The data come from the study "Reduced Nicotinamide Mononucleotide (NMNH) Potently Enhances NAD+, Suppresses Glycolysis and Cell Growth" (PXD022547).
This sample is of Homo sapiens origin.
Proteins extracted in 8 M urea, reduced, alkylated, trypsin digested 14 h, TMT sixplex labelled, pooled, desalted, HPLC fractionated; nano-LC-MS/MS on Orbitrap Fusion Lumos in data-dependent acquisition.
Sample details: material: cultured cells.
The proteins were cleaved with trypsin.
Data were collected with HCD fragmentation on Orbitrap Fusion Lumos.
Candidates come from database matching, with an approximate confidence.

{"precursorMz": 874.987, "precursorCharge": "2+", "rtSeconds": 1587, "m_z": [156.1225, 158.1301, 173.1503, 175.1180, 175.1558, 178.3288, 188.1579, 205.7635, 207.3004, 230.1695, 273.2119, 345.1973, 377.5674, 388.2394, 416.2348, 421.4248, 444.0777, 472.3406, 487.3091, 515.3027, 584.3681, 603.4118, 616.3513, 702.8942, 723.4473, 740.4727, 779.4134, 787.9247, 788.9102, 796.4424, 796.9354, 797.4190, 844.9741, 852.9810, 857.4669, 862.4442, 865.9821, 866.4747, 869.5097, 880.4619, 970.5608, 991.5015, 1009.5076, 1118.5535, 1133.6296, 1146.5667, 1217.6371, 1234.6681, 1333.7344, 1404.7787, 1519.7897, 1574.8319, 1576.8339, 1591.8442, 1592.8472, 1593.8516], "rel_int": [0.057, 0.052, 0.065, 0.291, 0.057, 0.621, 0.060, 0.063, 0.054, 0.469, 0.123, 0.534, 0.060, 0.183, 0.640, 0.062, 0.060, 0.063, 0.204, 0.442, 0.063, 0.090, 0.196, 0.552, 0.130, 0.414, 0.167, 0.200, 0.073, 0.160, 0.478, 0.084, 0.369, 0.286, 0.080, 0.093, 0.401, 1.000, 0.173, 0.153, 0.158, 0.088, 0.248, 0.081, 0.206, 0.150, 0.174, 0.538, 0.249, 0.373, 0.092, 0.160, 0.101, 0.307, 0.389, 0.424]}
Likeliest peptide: [+229.1629]-DAVTYTEHAK[+229.1629]R 99%
Formula: C71[13C]8H127N19[15N]2O23 | Calculated mass: 1747.9623 Da | Explained intensity: 66% | Cleavages seen: 9 of 10 | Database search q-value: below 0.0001 | Observed mass: 1747.959 Da | Stretches of unproven order: A9-K10
Peak annotations: [(175.1180, "y1"), (230.1695, "whole tag"), (345.1973, "b1"), (388.2394, "a2"), (416.2348, "b2"), (487.3091, "a3"), (515.3027, "b3"), (603.4118, "y3"), (616.3513, "b4"), (702.8942, "y10^2"), (723.4473, "y4-17"), (740.4727, "y4"), (779.4134, "b5"), (787.9247, "b10^2"), (862.4442, "b6-18"), (865.9821, "precursor-18^2"), (866.4747, "precursor-17^2"), (869.5097, "y5"), (880.4619, "b6"), (970.5608, "y6"), (991.5015, "b7-18"), (1009.5076, "b7"), (1133.6296, "y7"), (1146.5667, "b8"), (1217.6371, "y8-17"), (1234.6681, "y8"), (1333.7344, "y9"), (1404.7787, "y10"), (1574.8319, "b10")]